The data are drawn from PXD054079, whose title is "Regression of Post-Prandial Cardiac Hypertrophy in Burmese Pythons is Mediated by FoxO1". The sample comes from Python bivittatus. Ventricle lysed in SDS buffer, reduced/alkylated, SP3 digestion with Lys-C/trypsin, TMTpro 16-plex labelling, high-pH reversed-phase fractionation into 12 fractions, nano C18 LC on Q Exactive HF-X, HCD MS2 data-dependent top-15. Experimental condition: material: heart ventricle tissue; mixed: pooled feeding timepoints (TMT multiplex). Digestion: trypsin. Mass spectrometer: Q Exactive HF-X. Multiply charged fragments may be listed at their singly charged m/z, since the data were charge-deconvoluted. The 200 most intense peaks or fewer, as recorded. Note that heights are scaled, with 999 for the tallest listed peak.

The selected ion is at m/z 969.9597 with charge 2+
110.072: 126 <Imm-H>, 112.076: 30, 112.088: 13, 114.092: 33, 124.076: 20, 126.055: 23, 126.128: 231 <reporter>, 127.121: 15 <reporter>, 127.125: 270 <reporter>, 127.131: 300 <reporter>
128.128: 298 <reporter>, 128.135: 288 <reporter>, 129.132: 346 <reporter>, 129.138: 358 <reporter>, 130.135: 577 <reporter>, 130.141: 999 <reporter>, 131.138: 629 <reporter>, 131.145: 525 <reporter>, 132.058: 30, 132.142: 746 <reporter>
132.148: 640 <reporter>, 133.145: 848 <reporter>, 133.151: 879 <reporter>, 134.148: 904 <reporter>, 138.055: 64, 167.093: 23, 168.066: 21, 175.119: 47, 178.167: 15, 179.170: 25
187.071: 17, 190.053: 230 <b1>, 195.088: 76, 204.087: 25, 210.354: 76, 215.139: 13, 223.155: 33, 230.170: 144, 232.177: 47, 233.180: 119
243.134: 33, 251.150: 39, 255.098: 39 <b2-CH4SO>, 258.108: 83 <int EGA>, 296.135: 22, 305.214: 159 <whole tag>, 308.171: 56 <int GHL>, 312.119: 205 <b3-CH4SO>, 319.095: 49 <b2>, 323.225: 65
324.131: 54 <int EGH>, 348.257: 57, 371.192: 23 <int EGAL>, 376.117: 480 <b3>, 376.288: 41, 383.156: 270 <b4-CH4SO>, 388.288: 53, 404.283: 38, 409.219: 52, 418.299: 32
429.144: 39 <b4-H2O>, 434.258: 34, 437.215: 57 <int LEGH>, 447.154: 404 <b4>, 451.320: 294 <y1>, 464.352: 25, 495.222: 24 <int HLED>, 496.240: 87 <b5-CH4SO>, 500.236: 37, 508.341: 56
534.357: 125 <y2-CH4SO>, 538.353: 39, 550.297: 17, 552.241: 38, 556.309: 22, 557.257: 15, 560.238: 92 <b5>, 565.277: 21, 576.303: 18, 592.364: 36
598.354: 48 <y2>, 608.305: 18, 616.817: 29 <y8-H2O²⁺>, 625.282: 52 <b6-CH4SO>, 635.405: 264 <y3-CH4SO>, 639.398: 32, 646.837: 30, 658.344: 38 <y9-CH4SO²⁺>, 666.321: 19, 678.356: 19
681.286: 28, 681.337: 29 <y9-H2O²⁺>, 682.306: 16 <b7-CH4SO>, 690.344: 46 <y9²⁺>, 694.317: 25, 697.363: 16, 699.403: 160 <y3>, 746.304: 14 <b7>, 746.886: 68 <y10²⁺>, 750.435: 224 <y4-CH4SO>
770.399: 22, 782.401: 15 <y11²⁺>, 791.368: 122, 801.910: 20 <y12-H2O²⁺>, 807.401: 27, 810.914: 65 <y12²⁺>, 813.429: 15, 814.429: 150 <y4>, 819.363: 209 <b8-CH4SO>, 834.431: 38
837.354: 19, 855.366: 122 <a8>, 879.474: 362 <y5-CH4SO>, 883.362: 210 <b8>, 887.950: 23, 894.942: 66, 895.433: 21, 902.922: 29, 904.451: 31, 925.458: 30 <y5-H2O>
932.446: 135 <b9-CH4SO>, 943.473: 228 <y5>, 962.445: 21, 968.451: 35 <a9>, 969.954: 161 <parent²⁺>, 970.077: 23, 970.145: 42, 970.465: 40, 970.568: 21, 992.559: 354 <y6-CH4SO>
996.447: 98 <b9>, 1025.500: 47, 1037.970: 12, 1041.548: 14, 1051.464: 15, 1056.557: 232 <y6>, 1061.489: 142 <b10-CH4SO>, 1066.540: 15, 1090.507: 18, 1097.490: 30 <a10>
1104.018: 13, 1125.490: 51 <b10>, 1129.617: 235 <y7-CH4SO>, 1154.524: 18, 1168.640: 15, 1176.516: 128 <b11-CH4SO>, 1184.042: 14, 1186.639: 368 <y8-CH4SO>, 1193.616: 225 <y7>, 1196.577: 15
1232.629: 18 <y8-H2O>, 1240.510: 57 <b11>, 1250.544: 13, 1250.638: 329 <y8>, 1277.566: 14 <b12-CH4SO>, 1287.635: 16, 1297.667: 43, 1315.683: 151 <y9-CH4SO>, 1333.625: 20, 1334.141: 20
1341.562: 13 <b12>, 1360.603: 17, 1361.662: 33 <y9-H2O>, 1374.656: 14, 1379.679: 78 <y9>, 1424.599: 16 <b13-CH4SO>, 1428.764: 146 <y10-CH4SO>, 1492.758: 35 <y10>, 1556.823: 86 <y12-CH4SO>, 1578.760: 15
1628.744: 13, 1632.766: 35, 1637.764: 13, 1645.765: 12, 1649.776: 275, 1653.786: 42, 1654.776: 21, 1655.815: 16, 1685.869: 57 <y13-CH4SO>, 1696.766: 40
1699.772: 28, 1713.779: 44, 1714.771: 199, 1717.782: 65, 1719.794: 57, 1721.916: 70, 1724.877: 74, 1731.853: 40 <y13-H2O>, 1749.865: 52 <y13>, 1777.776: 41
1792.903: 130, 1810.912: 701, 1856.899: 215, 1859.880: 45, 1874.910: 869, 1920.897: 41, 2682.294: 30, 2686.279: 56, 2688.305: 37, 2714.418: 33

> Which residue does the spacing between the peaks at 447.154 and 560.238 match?
Difference 113.084, in line with leucine or isoleucine (L/I) (residue mass 113.084).

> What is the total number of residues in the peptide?
The peptide has 14 residues.

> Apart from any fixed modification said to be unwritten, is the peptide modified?
Modified: yes (acetylation on the N-terminus, oxidation on M1, oxidation on M13 and a TMTpro tag on K14).

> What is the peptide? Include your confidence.
(ac)-M(ox)EGALEGHLEDTM(ox)K(tmtpro) [0.99]